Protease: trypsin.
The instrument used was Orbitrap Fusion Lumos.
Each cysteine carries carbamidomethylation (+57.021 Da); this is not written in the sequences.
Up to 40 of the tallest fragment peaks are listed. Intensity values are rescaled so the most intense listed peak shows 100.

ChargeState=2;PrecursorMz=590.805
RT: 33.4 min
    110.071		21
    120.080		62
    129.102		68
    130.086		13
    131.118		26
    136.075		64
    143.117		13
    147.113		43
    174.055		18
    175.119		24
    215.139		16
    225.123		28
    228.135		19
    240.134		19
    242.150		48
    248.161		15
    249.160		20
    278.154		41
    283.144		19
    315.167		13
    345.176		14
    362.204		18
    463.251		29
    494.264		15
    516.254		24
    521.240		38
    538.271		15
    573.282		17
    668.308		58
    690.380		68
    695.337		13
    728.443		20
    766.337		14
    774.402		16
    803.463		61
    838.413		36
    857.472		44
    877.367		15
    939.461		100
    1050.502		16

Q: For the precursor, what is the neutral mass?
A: With 1.00728 as the proton mass, (m/z − 1.00728) × 2 = 1179.595 Da.

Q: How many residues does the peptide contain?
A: It has 11 residues.

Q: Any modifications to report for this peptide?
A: The answer is no.

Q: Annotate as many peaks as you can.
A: 147.11: y1, 278.15: y2, 521.24: y5, 668.31: y6, 838.41: y8, 939.46: y9, 242.15: b2, 129.10: y1-H2O, 130.09: y1-NH3, 1050.50: y10-NH3, 225.12: b2-NH3, 120.08: imm(F)

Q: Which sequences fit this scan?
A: IQTGIFGADMK, 99%